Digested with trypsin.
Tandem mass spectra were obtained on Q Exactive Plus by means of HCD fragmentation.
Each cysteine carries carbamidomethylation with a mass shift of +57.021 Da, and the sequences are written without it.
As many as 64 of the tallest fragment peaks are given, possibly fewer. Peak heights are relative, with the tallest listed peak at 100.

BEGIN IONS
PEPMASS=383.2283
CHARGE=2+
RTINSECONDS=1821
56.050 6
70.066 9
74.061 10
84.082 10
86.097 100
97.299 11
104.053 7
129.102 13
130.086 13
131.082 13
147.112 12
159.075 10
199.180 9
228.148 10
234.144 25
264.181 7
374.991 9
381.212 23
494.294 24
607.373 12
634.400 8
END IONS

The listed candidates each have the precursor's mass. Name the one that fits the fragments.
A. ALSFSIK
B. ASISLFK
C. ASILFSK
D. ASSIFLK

Chosen: C (ASILFSK).

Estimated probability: 0.99
Explained peaks: imm(L/I) = 86.097, y2 = 234.144, y4 = 494.294, y3 = 381.212, y1-18 = 129.102, y1-17 = 130.086, a2 = 131.082, y1 = 147.112, y5 = 607.373, imm(K-17) = 84.082, b2 = 159.075